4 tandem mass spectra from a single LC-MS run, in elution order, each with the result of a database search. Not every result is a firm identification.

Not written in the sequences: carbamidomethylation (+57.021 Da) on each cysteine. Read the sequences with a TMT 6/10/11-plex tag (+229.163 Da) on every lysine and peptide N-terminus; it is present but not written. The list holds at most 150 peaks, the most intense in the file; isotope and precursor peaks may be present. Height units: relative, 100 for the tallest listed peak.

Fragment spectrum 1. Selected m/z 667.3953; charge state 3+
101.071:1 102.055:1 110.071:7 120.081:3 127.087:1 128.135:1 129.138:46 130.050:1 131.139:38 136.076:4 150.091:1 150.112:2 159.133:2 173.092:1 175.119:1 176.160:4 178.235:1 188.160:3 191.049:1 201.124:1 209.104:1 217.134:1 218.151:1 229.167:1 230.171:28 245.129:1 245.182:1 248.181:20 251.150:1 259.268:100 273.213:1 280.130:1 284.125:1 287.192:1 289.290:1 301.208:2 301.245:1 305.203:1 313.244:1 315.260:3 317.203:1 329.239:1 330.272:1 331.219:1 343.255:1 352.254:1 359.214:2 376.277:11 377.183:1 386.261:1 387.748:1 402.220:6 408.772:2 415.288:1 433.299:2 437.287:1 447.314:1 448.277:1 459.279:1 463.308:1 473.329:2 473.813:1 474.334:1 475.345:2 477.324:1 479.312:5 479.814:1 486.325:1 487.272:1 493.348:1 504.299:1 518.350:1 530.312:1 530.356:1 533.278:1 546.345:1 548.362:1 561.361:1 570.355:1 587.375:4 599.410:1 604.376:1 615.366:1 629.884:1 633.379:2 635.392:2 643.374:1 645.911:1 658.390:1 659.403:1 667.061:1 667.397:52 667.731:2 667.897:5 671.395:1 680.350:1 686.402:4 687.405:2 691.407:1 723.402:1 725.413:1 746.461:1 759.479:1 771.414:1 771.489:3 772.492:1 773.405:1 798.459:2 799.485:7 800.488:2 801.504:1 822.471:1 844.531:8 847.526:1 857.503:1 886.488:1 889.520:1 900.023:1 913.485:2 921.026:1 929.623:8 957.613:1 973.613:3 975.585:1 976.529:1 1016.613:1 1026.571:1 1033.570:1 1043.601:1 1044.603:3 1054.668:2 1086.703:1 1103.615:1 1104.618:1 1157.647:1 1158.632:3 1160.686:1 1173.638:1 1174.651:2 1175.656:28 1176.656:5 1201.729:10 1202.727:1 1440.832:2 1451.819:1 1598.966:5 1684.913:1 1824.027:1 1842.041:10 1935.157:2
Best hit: GN[Deamidated]KTLIDYSATK selected as M+1 85%
Bonds covered: 10 of 11
Protein's organism: Bacillus subtilis
Measured neutral mass: 1999.164 Da (M+1 peak)
What each peak is: [(128.135, "reporter"), (129.138, "reporter"), (131.139, "reporter"), (136.076, "Y immonium"), (230.171, "cleaved tag"), (287.192, "b1"), (376.277, "y1"), (402.220, "b2"), (477.324, "y2"), (530.356, "y3-H2O"), (548.362, "y3"), (635.392, "y4"), (667.061, "precursor+++"), (667.397, "precursor+++ isotope"), (667.731, "precursor+++ 2nd isotope"), (759.479, "b3"), (798.459, "y5"), (799.485, "y10++"), (913.485, "y6"), (973.613, "b5"), (1026.571, "y7"), (1086.703, "b6"), (1201.729, "b7"), (1202.727, "b7 isotope"), (1451.819, "b9")]

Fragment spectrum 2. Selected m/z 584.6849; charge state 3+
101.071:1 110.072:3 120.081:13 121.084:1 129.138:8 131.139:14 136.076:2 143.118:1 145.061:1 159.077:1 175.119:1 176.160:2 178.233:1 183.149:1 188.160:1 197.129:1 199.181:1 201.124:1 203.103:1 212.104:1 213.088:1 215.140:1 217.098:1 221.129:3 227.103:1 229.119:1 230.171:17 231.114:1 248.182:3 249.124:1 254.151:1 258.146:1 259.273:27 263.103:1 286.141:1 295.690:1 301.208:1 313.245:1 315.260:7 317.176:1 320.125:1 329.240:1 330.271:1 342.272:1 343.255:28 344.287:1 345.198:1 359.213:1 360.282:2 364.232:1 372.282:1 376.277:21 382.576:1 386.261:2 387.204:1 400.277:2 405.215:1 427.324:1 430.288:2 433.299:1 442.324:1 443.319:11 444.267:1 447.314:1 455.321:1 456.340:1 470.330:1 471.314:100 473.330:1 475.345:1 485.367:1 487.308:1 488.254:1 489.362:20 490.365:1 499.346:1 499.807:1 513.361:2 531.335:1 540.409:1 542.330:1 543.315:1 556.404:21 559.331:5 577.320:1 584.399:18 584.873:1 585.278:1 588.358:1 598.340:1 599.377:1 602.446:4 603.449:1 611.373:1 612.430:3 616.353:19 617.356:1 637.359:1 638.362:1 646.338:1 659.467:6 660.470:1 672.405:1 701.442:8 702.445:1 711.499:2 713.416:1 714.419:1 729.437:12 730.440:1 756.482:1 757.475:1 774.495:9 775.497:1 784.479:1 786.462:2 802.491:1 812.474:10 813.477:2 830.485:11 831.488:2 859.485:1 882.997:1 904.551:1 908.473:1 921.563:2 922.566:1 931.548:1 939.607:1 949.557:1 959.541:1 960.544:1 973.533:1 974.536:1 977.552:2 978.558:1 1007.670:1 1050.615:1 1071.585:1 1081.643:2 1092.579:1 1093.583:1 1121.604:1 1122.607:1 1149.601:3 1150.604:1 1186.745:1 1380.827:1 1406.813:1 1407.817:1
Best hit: LSEGITFN[Deamidated]GLLK selected as M+1 90%
Bonds covered: 11 of 11
Protein's organism: Bacillus subtilis
Measured neutral mass: 1751.033 Da (M+1 peak)
What each peak is: [(120.081, "F immonium"), (121.084, "F immonium isotope"), (129.138, "reporter"), (131.139, "reporter"), (197.129, "internal IT-H2O"), (215.140, "internal IT"), (221.129, "internal TF-CO"), (230.171, "cleaved tag"), (231.114, "internal TF-H2O"), (249.124, "internal TF"), (263.103, "internal FN[Deamidated]"), (286.141, "internal N[Deamidated]GL"), (315.260, "a1"), (320.125, "internal FN[Deamidated]G"), (343.255, "b1"), (376.277, "y1"), (430.288, "b2"), (489.362, "y2"), (490.365, "y2 isotope"), (531.335, "a3"), (559.331, "b3"), (588.358, "a4"), (598.340, "b4-H2O"), (602.446, "y3"), (603.449, "y3 isotope"), (616.353, "b4"), (617.356, "b4 isotope"), (659.467, "y4"), (660.470, "y4 isotope"), (701.442, "a5"), (702.445, "a5 isotope"), (729.437, "b5"), (730.440, "b5 isotope"), (757.475, "y5-NH3"), (774.495, "y5"), (775.497, "y5 isotope"), (802.491, "a6"), (812.474, "b6-H2O"), (813.477, "b6-H2O isotope"), (830.485, "b6"), (831.488, "b6 isotope"), (921.563, "y6"), (922.566, "y6 isotope"), (949.557, "a7"), (959.541, "b7-H2O"), (960.544, "b7-H2O isotope"), (977.552, "b7"), (978.558, "b7 isotope"), (1092.579, "b8"), (1093.583, "b8 isotope"), (1121.604, "a9"), (1122.607, "a9 isotope"), (1149.601, "b9"), (1150.604, "b9 isotope")]

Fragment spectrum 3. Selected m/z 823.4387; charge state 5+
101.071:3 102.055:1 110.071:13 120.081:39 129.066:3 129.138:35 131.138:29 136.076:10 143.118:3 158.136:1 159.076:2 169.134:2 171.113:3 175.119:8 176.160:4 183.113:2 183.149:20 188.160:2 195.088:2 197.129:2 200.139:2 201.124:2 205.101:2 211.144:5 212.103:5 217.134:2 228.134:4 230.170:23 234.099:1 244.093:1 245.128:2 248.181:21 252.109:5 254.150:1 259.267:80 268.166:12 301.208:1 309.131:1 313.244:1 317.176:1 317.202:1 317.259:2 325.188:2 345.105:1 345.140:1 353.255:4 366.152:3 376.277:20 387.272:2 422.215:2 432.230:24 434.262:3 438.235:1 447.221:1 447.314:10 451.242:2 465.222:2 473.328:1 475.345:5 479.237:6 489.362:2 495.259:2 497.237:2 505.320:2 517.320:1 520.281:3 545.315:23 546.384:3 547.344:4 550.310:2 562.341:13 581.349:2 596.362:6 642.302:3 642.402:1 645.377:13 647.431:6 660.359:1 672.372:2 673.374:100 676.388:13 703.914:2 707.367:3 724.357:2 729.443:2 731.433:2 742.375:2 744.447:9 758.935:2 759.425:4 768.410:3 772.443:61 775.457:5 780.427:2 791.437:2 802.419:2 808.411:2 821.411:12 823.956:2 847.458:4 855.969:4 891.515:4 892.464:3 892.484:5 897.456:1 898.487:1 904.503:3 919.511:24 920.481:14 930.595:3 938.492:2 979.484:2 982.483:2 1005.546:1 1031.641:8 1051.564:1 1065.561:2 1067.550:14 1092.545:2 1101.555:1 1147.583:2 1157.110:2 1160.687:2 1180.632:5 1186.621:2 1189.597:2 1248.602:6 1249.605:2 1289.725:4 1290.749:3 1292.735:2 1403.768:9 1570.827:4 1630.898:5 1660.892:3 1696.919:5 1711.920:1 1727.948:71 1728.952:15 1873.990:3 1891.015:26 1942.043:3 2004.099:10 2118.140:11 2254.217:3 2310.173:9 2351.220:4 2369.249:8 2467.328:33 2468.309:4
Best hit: SDLQVFPIGLGTN[Deamidated]AVGGHNLYPNLNEETGKELVR selected as M+2 60%; SDLQVFPIGLGTNAVGGHNLYPNLNEETGKELVR selected as M+3 30%
Protein's organism: Bacillus subtilis
Measured neutral mass: 4112.157 Da (M+2 peak)
What each peak is (top candidate): [(101.071, "Q immonium"), (102.055, "E immonium"), (110.071, "H immonium"), (120.081, "F immonium"), (129.138, "reporter"), (131.138, "reporter"), (136.076, "Y immonium"), (143.118, "internal IG-CO"), (159.076, "internal GT"), (171.113, "internal IG"), (175.119, "y1"), (183.149, "internal PI-CO"), (195.088, "internal GH"), (200.139, "internal QV-CO"), (211.144, "internal PI"), (212.103, "internal PN"), (217.134, "internal FP-CO"), (228.134, "internal QV"), (230.170, "cleaved tag"), (244.093, "internal NE"), (245.128, "internal FP"), (252.109, "internal HN"), (268.166, "internal PIG"), (309.131, "internal GHN"), (317.202, "b1"), (325.188, "internal PNL"), (345.140, "internal GTN[Deamidated]A"), (366.152, "internal GGHN"), (387.272, "y3"), (422.215, "internal GHNL"), (432.230, "b2"), (517.320, "a3"), (545.315, "b3"), (645.377, "a4"), (673.374, "b4"), (744.447, "a5"), (758.935, "y11++"), (772.443, "b5"), (855.969, "y13-NH3++"), (891.515, "a6"), (919.511, "b6"), (930.595, "y6"), (1031.641, "y7"), (1160.687, "y8"), (1289.725, "y9"), (1403.768, "y10"), (1630.898, "y12"), (1727.948, "y13"), (1728.952, "y13 isotope"), (1873.990, "y14-NH3"), (1891.015, "y14"), (2004.099, "y15"), (2118.140, "y16"), (2351.220, "y19-H2O"), (2369.249, "y19")]

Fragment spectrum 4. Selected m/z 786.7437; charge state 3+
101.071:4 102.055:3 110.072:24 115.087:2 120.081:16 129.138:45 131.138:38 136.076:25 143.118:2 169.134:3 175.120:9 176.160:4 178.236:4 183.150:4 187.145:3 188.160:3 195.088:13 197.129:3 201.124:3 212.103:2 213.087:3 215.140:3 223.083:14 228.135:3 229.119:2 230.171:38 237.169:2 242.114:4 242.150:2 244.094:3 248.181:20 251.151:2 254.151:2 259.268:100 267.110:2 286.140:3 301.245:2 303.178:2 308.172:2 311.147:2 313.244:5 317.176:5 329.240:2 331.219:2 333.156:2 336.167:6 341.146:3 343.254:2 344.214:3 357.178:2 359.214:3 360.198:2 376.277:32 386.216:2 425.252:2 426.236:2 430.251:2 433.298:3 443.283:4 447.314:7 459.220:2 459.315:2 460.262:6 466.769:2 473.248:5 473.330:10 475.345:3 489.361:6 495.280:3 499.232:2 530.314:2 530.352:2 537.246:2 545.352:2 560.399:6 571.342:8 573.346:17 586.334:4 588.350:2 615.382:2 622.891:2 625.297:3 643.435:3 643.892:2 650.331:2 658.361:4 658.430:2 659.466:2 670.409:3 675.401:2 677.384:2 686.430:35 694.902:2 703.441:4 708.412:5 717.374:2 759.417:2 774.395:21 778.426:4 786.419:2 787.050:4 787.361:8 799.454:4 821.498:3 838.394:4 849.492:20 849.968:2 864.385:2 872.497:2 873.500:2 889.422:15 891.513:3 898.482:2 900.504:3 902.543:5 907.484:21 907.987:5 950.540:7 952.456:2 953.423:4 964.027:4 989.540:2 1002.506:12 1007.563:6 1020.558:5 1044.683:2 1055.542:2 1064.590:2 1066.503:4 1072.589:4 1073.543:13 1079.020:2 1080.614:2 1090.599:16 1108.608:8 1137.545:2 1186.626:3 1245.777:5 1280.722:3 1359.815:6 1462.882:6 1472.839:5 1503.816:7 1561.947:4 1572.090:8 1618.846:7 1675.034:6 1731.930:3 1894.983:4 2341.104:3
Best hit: ETILYTGTIALN[Deamidated]GM[Oxidation]LSMGAR 60%; ETILYTGTIALN[Deamidated]GMLSM[Oxidation]GAR 35%
Protein's organism: Bacillus subtilis
Measured neutral mass: 2357.209 Da
What each peak is (top candidate): [(102.055, "E immonium"), (129.138, "reporter"), (131.138, "reporter"), (136.076, "Y immonium"), (175.120, "y1"), (230.171, "cleaved tag"), (286.140, "internal LN[Deamidated]G"), (303.178, "y3"), (331.219, "a1"), (357.178, "internal ALN[Deamidated]G"), (359.214, "b1"), (460.262, "b2"), (545.352, "a3"), (573.346, "b3"), (658.430, "a4"), (686.430, "b4"), (717.374, "y7-CH4SO"), (774.395, "y8-CH4SO"), (821.498, "a5"), (838.394, "y8"), (849.492, "b5"), (889.422, "y9-CH4SO"), (950.540, "b6"), (953.423, "y9"), (1002.506, "y10-CH4SO"), (1007.563, "b7"), (1066.503, "y10"), (1073.543, "y11-CH4SO"), (1080.614, "a8"), (1090.599, "b8-H2O"), (1108.608, "b8"), (1137.545, "y11"), (1186.626, "y12-CH4SO"), (1503.816, "b12-NH3")]

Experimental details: Taxonomy: Bacillus subtilis PY79. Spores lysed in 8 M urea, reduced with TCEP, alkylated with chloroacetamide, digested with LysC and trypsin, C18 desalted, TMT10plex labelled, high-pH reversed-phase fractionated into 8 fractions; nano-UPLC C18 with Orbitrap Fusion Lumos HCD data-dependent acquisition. Recorded for this sample: strain: PY79; material: mature spores; extract: high pH reversed-phase peptide fraction; fraction: 5. Enzymatic digestion was performed using trypsin.